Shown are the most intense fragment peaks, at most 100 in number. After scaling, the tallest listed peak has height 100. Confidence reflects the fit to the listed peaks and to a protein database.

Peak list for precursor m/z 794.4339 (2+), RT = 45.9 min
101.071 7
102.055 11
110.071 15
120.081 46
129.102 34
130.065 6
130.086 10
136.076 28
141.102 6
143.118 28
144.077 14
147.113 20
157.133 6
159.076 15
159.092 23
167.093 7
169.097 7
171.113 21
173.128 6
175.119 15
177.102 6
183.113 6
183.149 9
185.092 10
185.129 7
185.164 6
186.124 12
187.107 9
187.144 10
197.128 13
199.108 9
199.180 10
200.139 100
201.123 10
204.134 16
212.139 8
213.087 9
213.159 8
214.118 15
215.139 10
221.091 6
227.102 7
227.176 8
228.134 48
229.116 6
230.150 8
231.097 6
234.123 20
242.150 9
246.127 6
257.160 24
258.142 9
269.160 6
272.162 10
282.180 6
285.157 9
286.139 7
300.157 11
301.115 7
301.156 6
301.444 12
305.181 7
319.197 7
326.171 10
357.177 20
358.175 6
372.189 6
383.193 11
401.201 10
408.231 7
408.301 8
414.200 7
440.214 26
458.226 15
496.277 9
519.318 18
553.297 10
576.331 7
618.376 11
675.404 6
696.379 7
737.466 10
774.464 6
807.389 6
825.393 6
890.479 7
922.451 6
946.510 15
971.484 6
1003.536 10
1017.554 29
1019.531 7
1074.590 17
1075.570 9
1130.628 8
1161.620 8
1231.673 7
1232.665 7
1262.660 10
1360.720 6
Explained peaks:
ion	m/z
y1	147.113
y3	319.197
y5	519.318
y6	618.376
y9	946.510
y10	1017.554
y11	1130.628
y12	1231.673
y13	1360.720
b2	228.134
b3	357.177
b4	458.226
y1-H2O	129.102
y1-NH3	130.086
y2-H2O	230.150
y8-NH3++	408.231
b4-H2O	440.214
b5-H2O	553.297
a2	200.139
internal SLA	272.162
internal AND	301.115
internal DVVS	401.201
internal IAND	414.200
imm E	102.055
Best hit: (cam)-GLETIANDVVSLATK - 0.65 / GLE(cam)TIANDVVSLATK - 0.05 / something unlisted - 0.30

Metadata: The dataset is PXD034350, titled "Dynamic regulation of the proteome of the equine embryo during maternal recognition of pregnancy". The biological source of the sample is Equus caballus. The sample: material: embryo (conceptus). The proteins underwent trypsin digestion. Peptides were fragmented with HCD and the spectra were recorded on Q Exactive HF.